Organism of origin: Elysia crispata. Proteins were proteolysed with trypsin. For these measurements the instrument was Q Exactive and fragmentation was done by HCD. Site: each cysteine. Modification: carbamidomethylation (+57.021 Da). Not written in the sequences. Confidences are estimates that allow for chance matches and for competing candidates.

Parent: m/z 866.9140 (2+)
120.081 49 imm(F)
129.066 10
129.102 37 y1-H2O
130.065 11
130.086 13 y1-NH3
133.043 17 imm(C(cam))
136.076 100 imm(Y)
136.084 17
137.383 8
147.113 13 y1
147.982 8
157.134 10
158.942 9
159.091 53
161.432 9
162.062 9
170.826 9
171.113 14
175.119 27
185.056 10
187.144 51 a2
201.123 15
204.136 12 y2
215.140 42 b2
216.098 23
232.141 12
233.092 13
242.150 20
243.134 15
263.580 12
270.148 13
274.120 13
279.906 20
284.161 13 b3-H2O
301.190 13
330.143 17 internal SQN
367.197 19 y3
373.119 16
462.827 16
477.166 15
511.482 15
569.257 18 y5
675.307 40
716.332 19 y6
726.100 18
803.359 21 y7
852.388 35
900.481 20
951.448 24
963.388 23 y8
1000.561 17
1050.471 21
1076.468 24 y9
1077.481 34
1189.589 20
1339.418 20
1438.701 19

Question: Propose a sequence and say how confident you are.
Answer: TLSQNILCSFSDYGK
Certainty: confident
Not ruled out: none close